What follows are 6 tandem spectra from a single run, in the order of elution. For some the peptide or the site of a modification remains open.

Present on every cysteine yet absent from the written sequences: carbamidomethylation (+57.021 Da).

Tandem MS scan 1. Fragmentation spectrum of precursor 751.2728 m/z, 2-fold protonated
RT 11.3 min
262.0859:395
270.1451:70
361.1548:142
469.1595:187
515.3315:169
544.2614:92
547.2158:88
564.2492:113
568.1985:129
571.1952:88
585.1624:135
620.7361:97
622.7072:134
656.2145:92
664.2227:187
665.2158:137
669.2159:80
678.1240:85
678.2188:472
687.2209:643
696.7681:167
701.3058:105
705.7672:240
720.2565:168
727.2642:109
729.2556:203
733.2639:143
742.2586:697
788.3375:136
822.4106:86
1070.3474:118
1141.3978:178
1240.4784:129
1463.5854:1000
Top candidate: TCVADESHAGCEK and a calcium ion in place of two protons (+37.947 Da), position not fixed by the fragments (90%)
What each peak is:
ion	m/z
b2	262.0859
b3	361.1548
y5-NH3	547.2158
y5	564.2492
y10²⁺	571.1952
b5	585.1624
y11²⁺	620.7361
b12-H2O²⁺	669.2159
b12²⁺	678.2188
y6	701.3058
precursor-H2O²⁺	742.2586
y7	788.3375
y9	1070.3474
y10	1141.3978
y11	1240.4784

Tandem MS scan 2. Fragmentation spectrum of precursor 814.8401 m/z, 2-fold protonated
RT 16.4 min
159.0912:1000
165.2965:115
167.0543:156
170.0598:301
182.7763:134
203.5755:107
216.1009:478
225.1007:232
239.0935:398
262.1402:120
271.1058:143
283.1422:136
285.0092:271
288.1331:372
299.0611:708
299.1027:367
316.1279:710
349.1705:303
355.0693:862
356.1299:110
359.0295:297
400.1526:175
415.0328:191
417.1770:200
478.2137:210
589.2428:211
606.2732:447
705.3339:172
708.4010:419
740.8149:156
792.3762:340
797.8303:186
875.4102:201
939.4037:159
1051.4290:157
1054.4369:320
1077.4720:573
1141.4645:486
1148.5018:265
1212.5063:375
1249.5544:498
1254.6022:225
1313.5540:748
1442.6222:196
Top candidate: WETTSDMSVQDSDK (85%)
What each peak is:
ion	m/z
imm W	159.0912
y2	262.1402
a2	288.1331
b2	316.1279
y3	349.1705
b3	417.1770
y11	1212.5063
y12	1313.5540

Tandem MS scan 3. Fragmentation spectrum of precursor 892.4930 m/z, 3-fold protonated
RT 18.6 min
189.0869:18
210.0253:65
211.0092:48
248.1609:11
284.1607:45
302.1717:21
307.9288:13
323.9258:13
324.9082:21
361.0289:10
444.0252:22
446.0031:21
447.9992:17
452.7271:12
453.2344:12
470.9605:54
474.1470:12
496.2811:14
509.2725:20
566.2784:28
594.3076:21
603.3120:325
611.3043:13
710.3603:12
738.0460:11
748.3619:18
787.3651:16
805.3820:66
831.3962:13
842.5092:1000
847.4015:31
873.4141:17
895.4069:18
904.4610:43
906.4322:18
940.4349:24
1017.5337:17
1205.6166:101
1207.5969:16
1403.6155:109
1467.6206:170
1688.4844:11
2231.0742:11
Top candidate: no confident match

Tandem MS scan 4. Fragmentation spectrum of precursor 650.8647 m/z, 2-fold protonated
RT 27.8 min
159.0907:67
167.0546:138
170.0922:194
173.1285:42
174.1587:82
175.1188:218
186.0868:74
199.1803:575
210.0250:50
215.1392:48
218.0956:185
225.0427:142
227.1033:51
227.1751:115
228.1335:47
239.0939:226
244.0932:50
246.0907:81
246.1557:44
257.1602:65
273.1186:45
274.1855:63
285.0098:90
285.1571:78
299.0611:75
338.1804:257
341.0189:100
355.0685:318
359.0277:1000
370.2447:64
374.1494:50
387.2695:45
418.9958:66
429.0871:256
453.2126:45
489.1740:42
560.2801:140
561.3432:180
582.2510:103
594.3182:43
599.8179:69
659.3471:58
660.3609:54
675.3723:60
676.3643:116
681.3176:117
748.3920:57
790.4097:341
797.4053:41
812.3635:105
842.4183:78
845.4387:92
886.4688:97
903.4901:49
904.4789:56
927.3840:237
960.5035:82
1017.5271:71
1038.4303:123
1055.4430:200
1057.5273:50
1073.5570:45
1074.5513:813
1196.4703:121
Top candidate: LLGGGLNN[Deamidated]SSIVR (80%); or LLGGGLN[Deamidated]NSSIVR (20%)
The peaks do not settle the modification site.
What each peak is, taking the likeliest candidate:
ion	m/z
y1	175.1188
a2	199.1803
b2	227.1751
int. LGG	228.1335
y2-NH3	257.1602
y2	274.1855
int. GLN	285.1571
y3-NH3	370.2447
y3	387.2695
y5	561.3432
y12²⁺	594.3182
y6-NH3	659.3471
y6	676.3643
y7	790.4097
y8-NH3	886.4688
y8	903.4901
y9	960.5035
y10	1017.5271
y11-NH3	1057.5273
y11	1074.5513

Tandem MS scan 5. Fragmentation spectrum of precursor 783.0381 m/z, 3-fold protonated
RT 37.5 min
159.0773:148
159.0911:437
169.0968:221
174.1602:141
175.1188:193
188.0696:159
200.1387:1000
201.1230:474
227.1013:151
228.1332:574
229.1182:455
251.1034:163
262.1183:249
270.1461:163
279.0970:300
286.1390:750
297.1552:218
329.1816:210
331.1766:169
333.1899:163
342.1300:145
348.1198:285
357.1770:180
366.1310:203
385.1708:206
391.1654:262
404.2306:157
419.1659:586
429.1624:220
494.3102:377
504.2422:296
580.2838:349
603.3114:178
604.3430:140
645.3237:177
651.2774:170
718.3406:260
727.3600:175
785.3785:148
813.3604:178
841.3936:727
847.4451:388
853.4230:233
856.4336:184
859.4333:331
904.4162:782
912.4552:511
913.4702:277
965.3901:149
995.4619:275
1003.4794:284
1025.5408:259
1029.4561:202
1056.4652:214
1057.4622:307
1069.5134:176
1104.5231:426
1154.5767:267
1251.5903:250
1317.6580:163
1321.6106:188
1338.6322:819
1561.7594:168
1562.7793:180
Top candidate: VEGAPEDSPFYELGDVM[Oxidation]PHLK picked at isotope +1 (90%)
What each peak is:
ion	m/z
a2	201.1230
b2	229.1182
b3	286.1390
a4	329.1816
int. PED	342.1300
b4	357.1770
int. PEDS	429.1624
y4	494.3102
y8	912.4552
y17²⁺	995.4619
y9	1025.5408
b10	1029.4561
y10	1154.5767
y11	1317.6580
y13	1561.7594

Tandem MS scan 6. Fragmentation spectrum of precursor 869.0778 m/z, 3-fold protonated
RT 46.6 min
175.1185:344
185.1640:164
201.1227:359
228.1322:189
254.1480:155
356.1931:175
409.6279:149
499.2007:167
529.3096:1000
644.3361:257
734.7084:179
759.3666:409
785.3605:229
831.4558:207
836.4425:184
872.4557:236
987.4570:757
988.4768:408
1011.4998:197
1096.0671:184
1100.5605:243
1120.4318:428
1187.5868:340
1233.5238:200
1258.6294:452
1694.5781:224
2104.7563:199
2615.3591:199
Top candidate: MSEGQAMQAGELIASLDLDDPSAVR picked at isotope +1 (90%)
What each peak is:
ion	m/z
y1	175.1185
int. SL	201.1227
y5	529.3096
y6	644.3361
y7	759.3666
y8	872.4557
y9	987.4570
y10	1100.5605
b11	1120.4318
y11	1187.5868
b12	1233.5238
y12	1258.6294

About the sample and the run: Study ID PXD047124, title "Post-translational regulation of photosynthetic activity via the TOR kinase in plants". Taxon: Nicotiana benthamiana. Protease used: trypsin. How were the spectra acquired? On Q Exactive, using HCD.